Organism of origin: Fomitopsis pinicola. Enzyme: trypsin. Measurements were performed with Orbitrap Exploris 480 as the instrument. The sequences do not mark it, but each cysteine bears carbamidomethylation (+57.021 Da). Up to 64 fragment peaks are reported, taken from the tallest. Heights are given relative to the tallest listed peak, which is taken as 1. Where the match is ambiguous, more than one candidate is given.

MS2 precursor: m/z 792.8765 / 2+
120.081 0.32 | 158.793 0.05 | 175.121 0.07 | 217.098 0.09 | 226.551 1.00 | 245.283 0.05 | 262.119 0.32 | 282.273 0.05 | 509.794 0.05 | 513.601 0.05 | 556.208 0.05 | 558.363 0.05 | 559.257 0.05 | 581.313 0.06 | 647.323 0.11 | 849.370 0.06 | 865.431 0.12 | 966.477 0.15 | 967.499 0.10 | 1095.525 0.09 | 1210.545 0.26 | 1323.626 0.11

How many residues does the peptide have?
The peptide has 14 residues.

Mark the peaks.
[(175.12, "y1 +R"), (647.32, "y6"), (865.43, "y8 +AF"), (966.48, "y9 +T"), (1095.53, "y10 +E"), (1210.55, "y11 +D"), (1323.63, "y12 +I"), (262.12, "b2 +FN"), (120.08, "F immonium")]

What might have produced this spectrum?
1. FNIDETAFTGAWGR: near certain, 99%